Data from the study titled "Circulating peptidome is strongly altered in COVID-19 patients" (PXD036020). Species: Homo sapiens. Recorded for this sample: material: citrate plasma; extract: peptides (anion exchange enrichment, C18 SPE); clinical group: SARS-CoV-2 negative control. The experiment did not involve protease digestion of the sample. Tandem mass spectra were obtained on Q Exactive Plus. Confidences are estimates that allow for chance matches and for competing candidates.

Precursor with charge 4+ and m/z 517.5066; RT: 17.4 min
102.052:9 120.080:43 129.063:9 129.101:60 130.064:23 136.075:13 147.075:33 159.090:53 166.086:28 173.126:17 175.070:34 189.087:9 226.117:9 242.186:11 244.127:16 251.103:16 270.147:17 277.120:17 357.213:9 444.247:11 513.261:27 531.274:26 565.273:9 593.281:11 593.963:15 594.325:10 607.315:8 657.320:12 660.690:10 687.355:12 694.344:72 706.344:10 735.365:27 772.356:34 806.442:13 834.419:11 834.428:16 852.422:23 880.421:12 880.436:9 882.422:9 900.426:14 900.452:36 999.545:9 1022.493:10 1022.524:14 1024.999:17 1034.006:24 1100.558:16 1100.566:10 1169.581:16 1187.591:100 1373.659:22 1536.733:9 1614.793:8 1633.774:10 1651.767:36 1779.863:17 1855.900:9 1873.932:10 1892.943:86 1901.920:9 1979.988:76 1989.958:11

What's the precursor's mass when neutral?
Computed: 2065.997 Da. Method: (m/z − 1.00728) × 4.

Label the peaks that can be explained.
  120.080 F immonium
  136.075 Y immonium
  147.075 a2
  159.090 W immonium
  166.086 y1
  175.070 b2
  189.087 internal ST
  242.186 internal LK
  244.127 internal KD
  270.147 b3-H2O
  277.120 y2-H2O
  357.213 internal LKD
  444.247 internal SLKD
  513.261 b5-H2O
  531.274 b5
  593.963 y14^3
  657.320 y5
  694.344 b6
  772.356 y6
  834.428 b14-H2O^2
  852.422 a7
  880.421 b7
  882.422 y7-H2O
  900.452 y7
  1034.006 parent^2
  1100.566 y9
  1169.581 y10-H2O
  1187.591 y10
  1373.659 y11
  1536.733 y12
  1633.774 y13-H2O
  1651.767 y13
  1779.863 y14
  1873.932 a16
  1892.943 y15
  1901.920 b16
  1979.988 y16

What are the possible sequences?
SSLKDYWSTVKDKFSEF
Estimated confidence: 99%

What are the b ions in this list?
b2, b5, b6, b7 and b16.

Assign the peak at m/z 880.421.
Identity of m/z 880.421: b7 - the first 7 residues (SSLKDYW), charge 1+.

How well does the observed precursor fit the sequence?
With a calculated m/z of 517.5072, the error comes to -1.1 ppm.